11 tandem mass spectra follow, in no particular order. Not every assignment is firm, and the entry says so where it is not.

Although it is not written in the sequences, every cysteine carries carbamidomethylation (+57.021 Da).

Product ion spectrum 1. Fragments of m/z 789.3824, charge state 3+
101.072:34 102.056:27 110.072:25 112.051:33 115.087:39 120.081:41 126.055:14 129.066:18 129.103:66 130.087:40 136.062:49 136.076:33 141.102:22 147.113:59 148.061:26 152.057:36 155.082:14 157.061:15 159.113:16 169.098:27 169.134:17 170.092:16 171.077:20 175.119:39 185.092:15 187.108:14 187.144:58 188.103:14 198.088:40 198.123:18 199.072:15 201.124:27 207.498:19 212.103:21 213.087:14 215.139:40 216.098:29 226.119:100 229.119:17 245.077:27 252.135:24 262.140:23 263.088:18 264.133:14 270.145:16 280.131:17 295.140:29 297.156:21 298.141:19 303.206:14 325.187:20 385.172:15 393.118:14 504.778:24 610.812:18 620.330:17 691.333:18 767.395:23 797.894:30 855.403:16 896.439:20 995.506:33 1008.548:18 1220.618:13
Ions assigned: y1 147.113 | y2 262.140 | y6 620.330 | y7 767.395 | y8 896.439 | y9 995.506 | y11 1220.618 | y11^2+ 610.812 | b2 215.139 | y1-H2O 129.103 | y1-NH3 130.087 | a2 187.144 | internal-GAP 226.119 | internal-APQ 297.156 | internal-PQV 325.187 | internal-PNT[Phospho] 393.118 | Imm-Q 101.072 | Imm-E 102.056 | Imm-F 120.081
Potential peptides:
1. TITPNT[Phospho]PVNGAPQVEFSTAVDK	50%
2. TIT[Phospho]PNTPVNGAPQVEFSTAVDK	40%
Protein's organism: Neurospora crassa

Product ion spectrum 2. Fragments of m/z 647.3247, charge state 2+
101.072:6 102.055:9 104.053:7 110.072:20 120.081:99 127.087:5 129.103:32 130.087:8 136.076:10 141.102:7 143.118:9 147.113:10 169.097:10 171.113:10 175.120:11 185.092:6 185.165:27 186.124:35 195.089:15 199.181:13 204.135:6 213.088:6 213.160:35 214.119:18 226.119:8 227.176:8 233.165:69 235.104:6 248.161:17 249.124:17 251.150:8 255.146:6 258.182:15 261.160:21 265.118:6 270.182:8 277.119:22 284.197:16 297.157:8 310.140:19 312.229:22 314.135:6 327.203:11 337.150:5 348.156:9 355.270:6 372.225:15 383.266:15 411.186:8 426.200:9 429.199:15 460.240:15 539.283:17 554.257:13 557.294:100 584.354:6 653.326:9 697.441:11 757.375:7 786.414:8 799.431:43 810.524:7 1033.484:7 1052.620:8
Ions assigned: y1 147.113 | y2 248.161 | y4 460.240 | y5 557.294 | y7 757.375 | y9 1033.484 | b2 261.160 | y1-H2O 129.103 | y1-NH3 130.087 | y5-H2O 539.283 | a2 233.165 | internal-PPD 310.140 | internal-PDT 314.135 | internal-FEA 348.156 | internal-PPDT 411.186 | Imm-E 102.055 | Imm-F 120.081
Potential peptides:
1. FIFEAEPPDTK	99%
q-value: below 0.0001 | Protein's organism: Neurospora crassa

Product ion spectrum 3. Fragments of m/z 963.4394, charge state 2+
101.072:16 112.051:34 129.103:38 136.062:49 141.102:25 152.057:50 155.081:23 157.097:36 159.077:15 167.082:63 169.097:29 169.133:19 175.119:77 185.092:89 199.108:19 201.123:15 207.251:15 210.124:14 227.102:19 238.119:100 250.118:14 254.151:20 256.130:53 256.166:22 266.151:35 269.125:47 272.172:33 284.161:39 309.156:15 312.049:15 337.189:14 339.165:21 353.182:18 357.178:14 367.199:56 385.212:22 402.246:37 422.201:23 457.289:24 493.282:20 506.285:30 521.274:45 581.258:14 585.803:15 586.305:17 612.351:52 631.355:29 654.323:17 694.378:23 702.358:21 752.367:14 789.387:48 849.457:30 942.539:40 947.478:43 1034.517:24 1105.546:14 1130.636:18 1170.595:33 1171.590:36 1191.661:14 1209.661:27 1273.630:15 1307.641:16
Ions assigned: y1 175.119 | y4 457.289 | y6 631.355 | y9 942.539 | y12 1307.641 | y12^2+ 654.323 | b2 185.092 | b3 256.130 | b4 353.182 | y10-H3PO4^2+ 506.285 | y12-H3PO4 1209.661 | b2-H2O 167.082 | b3-H2O 238.119 | b5-H3PO4 422.201 | b6-H3PO4 521.274 | a2 157.097 | internal-PAP 266.151 | internal-LSSP 385.212
Potential peptides:
1. SPAPS[Phospho]VPTS[Phospho]PTLSSPGKR	95%
Protein's organism: Neurospora crassa

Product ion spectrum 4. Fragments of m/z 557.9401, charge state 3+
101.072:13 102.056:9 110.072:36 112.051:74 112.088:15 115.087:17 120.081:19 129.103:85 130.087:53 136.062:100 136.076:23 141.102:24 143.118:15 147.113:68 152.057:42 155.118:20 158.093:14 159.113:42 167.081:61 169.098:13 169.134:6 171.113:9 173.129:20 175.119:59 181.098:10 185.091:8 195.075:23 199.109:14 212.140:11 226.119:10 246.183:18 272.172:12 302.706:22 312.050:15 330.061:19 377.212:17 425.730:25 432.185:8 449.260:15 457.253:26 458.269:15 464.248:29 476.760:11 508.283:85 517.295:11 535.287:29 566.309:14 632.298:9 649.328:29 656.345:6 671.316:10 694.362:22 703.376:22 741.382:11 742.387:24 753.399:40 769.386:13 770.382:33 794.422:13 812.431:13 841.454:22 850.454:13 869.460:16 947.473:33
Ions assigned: y1 175.119 | y3 377.212 | y4 464.248 | y5 535.287 | y6 649.328 | y13^2+ 703.376 | y1-NH3 158.093 | y6-NH3 632.298 | y13-H2O^2+ 694.362 | b2-H3PO4 169.098 | b8-H3PO4 812.431 | Imm-R-NH3 112.088
Potential peptides:
1. S[Phospho]VTTRPTSLNASTTR	90%
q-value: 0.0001 | Protein's organism: Neurospora crassa

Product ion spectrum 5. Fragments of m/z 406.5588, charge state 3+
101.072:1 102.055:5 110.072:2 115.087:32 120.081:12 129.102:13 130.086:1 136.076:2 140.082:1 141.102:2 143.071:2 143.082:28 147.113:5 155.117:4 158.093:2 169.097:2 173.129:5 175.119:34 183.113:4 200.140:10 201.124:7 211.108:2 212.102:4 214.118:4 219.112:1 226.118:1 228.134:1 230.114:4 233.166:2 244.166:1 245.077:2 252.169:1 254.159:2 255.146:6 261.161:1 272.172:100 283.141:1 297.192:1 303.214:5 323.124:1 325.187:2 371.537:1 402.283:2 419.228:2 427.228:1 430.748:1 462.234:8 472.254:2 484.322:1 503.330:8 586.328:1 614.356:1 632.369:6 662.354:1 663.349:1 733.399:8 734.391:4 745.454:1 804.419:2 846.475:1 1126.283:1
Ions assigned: y1 175.119 | y2 272.172 | y5 586.328 | y6 733.399 | y7 846.475 | b2 143.082 | b3 214.118 | y1-NH3 158.093 | y2-H2O 254.159 | y2-NH3 255.146 | a2 115.087 | internal-SI-CO 173.129 | internal-SI-H2O 183.113 | internal-AK 200.140 | internal-SI 201.124 | internal-AAS-H2O 212.102 | internal-FA 219.112 | internal-AAS 230.114 | internal-IF-CO 233.166 | internal-IF 261.161 | internal-ASIF 419.228 | internal-FAKD 462.234 | Imm-F 120.081
Potential peptides:
1. AAAASIFAKDPR	95%
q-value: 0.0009 | Protein's organism: Neurospora crassa
Likely co-fragmented peptide: NLEDLETVKR/3 at m/z 406.22, with b2 228.134 | y2 303.214 | y3 402.283 | y4 503.330 | y5 632.369 | y6 745.454

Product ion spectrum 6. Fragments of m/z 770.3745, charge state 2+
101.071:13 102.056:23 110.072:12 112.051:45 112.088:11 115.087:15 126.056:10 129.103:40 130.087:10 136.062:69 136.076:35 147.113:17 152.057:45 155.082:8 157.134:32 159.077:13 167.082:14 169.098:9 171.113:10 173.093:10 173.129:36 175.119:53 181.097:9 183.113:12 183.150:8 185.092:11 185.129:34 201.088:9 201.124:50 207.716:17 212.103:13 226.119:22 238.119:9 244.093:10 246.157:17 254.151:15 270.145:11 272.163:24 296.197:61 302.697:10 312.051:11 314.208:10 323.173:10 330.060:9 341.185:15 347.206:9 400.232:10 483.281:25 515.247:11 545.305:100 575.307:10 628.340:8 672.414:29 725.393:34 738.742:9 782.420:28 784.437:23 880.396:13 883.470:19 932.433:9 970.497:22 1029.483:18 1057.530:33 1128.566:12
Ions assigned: y1 175.119 | y2 246.157 | y3 347.206 | y5 545.305 | y8 880.396 | b2 201.124 | b3 314.208 | y6-H3PO4 628.340 | y7-H3PO4 725.393 | y8-H3PO4 782.420 | y9-H3PO4 883.470 | y10-H3PO4 970.497 | y11-H3PO4 1057.530 | y12-H3PO4 1128.566 | b2-H2O 183.113 | b3-H2O 296.197 | a2 173.129 | internal-SLA-H2O 254.151 | internal-SLA 272.163 | Imm-R-NH3 112.088
Potential peptides:
1. LSLASSTGPT[Phospho]PTTAR	99%
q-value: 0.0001 | Protein's organism: Neurospora crassa

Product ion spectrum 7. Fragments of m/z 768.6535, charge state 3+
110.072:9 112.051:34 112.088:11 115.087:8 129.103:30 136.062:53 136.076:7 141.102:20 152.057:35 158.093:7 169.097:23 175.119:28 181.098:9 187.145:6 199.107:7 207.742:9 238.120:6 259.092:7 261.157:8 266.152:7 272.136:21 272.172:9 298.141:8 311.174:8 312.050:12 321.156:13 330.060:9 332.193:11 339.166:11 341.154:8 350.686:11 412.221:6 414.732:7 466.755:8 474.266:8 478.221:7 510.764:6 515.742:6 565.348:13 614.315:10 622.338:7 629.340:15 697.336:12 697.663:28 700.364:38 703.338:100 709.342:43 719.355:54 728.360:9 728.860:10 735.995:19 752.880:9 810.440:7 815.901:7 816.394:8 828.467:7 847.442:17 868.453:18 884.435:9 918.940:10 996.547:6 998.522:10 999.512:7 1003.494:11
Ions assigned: y1 175.119 | y7 629.340 | y16^2+ 752.880 | b2 272.136 | y1-NH3 158.093 | y18-H3PO4^2+ 815.901 | y19-H3PO4^2+ 884.435 | b3-H3PO4 341.154 | b4-H3PO4 478.221 | p-H3PO4^3+ 735.995 | Imm-H 110.072 | Imm-R-NH3 112.088 | Imm-Y 136.076
Potential peptides:
1. RDS[Phospho]HGS[Phospho]WYAGAGGGRPSGAAAR	85%
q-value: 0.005 | Protein's organism: Neurospora crassa

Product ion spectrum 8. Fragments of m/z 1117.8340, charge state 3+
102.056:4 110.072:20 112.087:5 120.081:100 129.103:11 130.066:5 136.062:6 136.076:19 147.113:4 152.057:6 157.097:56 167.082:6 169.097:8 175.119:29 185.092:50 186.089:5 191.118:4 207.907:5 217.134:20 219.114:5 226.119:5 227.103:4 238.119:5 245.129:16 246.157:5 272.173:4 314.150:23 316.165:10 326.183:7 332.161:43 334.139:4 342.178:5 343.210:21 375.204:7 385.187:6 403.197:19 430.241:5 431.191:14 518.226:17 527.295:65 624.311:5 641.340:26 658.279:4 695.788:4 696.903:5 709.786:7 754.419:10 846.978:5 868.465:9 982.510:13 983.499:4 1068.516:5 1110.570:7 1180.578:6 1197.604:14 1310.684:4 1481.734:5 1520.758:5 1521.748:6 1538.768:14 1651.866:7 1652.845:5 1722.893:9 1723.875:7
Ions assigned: y1 175.119 | y2 246.157 | y3 343.210 | y4 430.241 | y5 527.295 | y6 641.340 | y7 754.419 | y8 868.465 | y9 982.510 | y10 1110.570 | y11 1197.604 | y12 1310.684 | y14 1481.734 | y15 1538.768 | y16 1651.866 | y17 1722.893 | b2 185.092 | b3 332.161 | b4 403.197 | b5 518.226 | y3-NH3 326.183 | y6-NH3 624.311 | y11-NH3 1180.578 | y15-H2O 1520.758 | y15-NH3 1521.748 | b2-H2O 167.082 | b3-H2O 314.150 | b4-H2O 385.187 | b7-H2O 658.279 | b14-H3PO4^2+ 709.786 | a2 157.097 | a4 375.204 | internal-PA 169.097 | internal-FA-CO 191.118 | internal-PF-CO 217.134 | internal-FA 219.114 | internal-PF 245.129 | internal-PFA 316.165 | internal-FAD 334.139 | internal-NNL 342.178 | internal-PFAD 431.191 | Imm-H 110.072 | Imm-R-NH3 112.087 | Imm-F 120.081 | Imm-Y 136.076
Potential peptides:
1. SPFADGTSNGS[Phospho]YDHLALGGNLSQNNLNPSPAR	45%
2. SPFADGTS[Phospho]NGSYDHLALGGNLSQNNLNPSPAR	40%
3. SPFADGT[Phospho]SNGSYDHLALGGNLSQNNLNPSPAR	15%
Protein's organism: Neurospora crassa

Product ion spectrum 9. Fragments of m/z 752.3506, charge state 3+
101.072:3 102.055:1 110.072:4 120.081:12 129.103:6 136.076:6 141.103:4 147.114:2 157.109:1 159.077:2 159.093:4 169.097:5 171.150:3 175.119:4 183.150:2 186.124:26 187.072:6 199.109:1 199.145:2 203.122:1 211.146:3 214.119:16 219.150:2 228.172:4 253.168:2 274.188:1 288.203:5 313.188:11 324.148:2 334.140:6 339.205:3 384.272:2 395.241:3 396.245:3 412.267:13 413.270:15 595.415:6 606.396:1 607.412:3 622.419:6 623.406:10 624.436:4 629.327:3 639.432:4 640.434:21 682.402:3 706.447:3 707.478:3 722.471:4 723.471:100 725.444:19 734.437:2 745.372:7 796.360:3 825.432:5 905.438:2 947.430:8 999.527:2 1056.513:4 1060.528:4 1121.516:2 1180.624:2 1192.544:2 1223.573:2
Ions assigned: y1 175.119 | y6 745.372 | y8 947.430 | y9 1060.528 | y10 1223.573 | b2 214.119 | b3 313.188 | y1-H2O 157.109 | a2 186.124 | Imm-Q 101.072 | Imm-E 102.055 | Imm-H 110.072 | Imm-F 120.081 | Imm-Y 136.076
Potential peptides:
1. NVVVMTGESDYLSDGQHTFR	90%
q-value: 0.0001 | Protein's organism: Neurospora crassa

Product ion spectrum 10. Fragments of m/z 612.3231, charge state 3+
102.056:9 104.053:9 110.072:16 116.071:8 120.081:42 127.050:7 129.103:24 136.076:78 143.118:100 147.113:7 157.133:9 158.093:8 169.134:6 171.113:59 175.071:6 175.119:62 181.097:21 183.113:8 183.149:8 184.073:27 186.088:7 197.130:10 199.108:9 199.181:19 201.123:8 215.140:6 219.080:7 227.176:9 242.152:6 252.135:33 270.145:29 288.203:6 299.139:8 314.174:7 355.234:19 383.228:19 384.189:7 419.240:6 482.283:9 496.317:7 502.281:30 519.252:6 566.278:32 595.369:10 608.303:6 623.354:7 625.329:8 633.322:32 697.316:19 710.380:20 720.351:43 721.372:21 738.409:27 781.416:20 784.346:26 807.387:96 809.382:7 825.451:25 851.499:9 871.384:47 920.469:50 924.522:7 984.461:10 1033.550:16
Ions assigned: y1 175.119 | y2 288.203 | y3 419.240 | y4 566.278 | y5 697.316 | y6 784.346 | y7 871.384 | y8 984.461 | b2 171.113 | b3 242.152 | b7 625.329 | b8 738.409 | b9 851.499 | y1-NH3 158.093 | y4-CH4SO 502.281 | y5-CH4SO 633.322 | y6-CH4SO 720.351 | y7-CH4SO 807.387 | y8-CH4SO 920.469 | y9-CH4SO 1033.550 | b7-NH3 608.303 | a2 143.118 | internal-PTA-H2O 252.135 | internal-PTA 270.145 | internal-PTAL 383.228 | internal-ANPT 384.189 | Imm-M 104.053
Potential peptides:
1. GLANPTALLLSSMM[Oxidation]MLR	90%
2. GLANPTALLLSSMMM[Oxidation]LR	5%
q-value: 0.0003 | Protein's organism: Neurospora crassa

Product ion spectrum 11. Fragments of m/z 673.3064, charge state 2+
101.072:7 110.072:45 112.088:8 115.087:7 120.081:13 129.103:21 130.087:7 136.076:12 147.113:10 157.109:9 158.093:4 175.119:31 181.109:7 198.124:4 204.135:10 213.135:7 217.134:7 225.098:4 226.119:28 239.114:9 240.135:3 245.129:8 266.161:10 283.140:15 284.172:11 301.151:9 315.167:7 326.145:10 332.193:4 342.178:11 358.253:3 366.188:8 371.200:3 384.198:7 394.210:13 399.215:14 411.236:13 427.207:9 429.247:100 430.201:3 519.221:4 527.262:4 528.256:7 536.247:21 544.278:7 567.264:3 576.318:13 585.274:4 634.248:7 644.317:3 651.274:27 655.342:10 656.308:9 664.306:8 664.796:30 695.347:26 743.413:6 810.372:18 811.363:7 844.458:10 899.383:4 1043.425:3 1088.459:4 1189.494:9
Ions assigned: y1 175.119 | y6 695.347 | y7 810.372 | y9 1088.459 | y10 1189.494 | b4 536.247 | b5 651.274 | b5^2+ 326.145 | b7 899.383 | b9 1043.425 | y1-H2O 157.109 | y1-NH3 158.093 | y4-NH3 430.201 | b4-NH3 519.221 | b5-NH3 634.248 | p-H2O^2+ 664.306 | p-NH3^2+ 664.796 | Imm-Q 101.072 | Imm-R-NH3 112.088 | Imm-F 120.081 | Imm-Y 136.076
Potential peptides:
1. RTYDDTFSGQR	99%
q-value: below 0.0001 | Protein's organism: Neurospora crassa

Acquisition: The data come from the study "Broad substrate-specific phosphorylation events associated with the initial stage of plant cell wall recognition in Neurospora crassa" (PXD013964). The biological source of the sample is Neurospora crassa. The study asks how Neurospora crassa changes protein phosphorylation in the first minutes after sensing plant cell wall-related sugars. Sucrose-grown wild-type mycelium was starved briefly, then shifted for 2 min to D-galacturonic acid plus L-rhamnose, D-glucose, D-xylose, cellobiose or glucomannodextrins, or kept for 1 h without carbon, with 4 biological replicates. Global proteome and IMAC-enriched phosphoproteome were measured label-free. Enzyme used for proteolysis: trypsin. Instrument for these spectra: Q Exactive.